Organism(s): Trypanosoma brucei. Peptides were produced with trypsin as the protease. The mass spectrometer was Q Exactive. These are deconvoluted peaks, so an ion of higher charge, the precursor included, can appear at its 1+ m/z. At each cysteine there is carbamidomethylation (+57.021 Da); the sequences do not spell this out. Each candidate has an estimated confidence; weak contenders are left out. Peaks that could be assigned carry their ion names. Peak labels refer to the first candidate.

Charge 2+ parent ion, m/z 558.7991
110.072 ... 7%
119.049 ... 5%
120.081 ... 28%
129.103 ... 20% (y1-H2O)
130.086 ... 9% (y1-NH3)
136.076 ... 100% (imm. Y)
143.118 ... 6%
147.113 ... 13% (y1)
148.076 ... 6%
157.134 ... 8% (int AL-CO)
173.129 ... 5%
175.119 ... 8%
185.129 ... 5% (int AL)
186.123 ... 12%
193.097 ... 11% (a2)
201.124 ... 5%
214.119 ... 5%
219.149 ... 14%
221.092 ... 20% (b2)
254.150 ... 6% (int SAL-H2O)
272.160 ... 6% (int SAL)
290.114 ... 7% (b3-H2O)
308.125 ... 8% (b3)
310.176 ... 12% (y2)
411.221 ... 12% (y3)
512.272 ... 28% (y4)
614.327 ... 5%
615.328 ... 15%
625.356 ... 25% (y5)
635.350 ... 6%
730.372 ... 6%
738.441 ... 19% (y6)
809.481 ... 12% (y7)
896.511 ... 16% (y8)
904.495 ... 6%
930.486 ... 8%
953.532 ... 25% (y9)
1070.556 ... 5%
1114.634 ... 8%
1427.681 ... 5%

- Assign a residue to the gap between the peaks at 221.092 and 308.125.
  The gap equals 87.033 and corresponds to serine (S), which has a residue mass of 87.032.

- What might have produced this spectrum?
  YGSALITTYK
Confidence in the match: high, 99%